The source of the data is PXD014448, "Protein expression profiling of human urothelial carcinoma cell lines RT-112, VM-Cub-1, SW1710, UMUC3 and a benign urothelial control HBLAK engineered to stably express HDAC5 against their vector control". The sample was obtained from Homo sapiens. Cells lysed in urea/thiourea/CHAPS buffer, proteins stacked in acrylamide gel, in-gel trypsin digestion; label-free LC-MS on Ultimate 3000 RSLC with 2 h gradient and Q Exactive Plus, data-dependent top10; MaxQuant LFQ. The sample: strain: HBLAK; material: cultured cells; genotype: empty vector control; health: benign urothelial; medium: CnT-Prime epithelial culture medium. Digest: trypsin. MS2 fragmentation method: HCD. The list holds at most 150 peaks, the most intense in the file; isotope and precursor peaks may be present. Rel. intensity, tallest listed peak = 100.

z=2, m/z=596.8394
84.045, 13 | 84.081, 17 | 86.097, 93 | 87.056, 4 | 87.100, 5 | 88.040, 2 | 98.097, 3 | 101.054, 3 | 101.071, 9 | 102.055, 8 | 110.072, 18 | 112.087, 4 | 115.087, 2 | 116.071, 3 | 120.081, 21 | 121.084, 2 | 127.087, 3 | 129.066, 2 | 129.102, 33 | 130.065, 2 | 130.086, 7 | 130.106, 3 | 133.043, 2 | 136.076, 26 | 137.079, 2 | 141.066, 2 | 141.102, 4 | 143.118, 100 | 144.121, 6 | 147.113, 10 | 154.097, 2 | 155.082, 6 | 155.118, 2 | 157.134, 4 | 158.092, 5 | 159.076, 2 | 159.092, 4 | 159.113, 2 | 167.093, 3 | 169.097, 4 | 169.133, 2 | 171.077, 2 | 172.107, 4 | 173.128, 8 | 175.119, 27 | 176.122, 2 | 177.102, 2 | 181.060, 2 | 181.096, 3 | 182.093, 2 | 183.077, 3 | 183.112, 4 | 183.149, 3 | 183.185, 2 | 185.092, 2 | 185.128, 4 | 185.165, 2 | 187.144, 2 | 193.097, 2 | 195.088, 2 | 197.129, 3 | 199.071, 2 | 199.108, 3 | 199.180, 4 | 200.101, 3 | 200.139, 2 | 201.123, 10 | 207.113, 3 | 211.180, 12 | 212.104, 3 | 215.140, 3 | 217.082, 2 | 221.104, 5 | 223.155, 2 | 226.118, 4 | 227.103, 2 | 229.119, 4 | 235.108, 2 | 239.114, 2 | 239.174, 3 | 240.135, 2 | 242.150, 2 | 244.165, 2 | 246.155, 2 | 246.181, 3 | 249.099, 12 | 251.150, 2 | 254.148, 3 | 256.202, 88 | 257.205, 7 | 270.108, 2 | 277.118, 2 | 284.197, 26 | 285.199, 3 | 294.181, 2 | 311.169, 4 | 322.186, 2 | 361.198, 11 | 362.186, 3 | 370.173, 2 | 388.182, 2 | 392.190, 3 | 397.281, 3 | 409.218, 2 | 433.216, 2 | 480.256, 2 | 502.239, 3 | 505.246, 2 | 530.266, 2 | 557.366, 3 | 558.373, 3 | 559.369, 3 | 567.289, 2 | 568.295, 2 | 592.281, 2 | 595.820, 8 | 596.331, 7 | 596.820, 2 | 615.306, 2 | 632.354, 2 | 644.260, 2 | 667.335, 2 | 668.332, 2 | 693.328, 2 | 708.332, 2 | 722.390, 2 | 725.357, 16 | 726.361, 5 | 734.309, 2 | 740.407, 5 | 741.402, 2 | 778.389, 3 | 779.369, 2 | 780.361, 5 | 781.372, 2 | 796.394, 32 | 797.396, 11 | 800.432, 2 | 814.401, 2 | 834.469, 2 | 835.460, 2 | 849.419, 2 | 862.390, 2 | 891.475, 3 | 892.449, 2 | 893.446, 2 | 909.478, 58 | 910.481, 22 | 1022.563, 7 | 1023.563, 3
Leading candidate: [+57.0215]-LIIAGTSAYAR
Confidence: 85%
Other candidates: other (15%)
Chemical formula: C53H89N15O16
Calculated monoisotopic mass: 1191.6612 Da
From protein: Serine hydroxymethyltransferase, mitochondrial (SHMT2, P34897)
Protein's organism: Homo sapiens
Precursor neutral mass: 1191.664 Da
Ion assignments: a1 143.118; immonium L/I 86.097; a2 256.202; y9 909.478; y8 796.394; y1 175.119; immonium Y 136.076; b2 284.197; y9 isotope 910.481; y7 725.357; y8 isotope 797.396; AG-28 internal 101.071; a2 isotope 257.205; y10 1022.563; a1 isotope 144.121; y7 isotope 726.361; immonium L/I isotope 87.100; y1-17 158.092; IA-28 internal 157.134; immonium R-17 112.087; IA internal 185.128; AY-28 internal 207.113; b3 397.281; y9-18 891.475; y10 isotope 1023.563; b2 isotope 285.199; y3-17 392.190; y8-18 778.389; y5 567.289; AG internal 129.066; y1 isotope 176.122; y9-17 892.449; y8-17 779.369; GT internal 159.076; y4 480.256; y9-17 isotope 893.446; immonium Y isotope 137.079; AY internal 235.108; IAG internal 242.150; y3 409.218; y2 246.155; y5 isotope 568.295; y7-17 708.332; GT-18 internal 141.066